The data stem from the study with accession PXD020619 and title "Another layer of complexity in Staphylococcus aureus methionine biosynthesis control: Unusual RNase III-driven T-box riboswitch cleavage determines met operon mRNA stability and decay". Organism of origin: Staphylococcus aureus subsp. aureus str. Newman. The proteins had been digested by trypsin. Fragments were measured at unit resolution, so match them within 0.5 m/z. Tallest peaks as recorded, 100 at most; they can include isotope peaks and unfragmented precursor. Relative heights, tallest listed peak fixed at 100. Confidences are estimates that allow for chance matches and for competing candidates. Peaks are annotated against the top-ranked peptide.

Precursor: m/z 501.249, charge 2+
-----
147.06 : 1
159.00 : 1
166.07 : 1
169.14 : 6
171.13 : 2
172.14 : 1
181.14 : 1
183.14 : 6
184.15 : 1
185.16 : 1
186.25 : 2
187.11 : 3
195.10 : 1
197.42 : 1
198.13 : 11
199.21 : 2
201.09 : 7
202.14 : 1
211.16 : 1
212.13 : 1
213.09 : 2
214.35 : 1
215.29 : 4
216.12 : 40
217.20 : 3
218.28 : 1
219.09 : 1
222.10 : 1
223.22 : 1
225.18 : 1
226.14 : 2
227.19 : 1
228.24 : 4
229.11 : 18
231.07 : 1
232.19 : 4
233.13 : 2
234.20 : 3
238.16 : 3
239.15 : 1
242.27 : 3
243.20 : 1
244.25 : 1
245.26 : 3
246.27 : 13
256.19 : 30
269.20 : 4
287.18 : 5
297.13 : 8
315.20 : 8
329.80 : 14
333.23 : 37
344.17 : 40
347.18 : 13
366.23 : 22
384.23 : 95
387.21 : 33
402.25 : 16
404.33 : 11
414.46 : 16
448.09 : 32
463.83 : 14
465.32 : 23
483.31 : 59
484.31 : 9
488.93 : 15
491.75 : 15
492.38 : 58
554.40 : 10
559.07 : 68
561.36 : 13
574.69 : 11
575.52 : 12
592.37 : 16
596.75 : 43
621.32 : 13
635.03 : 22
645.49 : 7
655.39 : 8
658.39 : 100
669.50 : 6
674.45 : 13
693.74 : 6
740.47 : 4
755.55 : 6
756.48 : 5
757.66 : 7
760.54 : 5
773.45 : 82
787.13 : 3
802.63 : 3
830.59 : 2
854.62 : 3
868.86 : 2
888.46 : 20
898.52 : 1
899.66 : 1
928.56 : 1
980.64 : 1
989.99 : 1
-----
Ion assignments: y6 658.39, y7 773.45, precursor-18^2 492.38, b3 344.17, y7^2 387.21, y4 448.09, y8 888.46, b2 229.11, b8^2 463.83, y6^2 329.80, y3 347.18, y5 561.36, b5 554.40, b6 655.39, a2 201.09, y2 232.19
Top candidate: IDDPLTDRG (almost certain, 99%)
Modifications: none
Calculated mass: 1000.4825 Da
Explained intensity: 38%
Bonds covered: 8 of 8
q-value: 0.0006
Protein: Uncharacterized protein (NWMN_0676, A0A0H3K6Q3)
Protein positions: 149-157
Neutral mass: 1000.483 Da
Order not fixed by the main ion series: none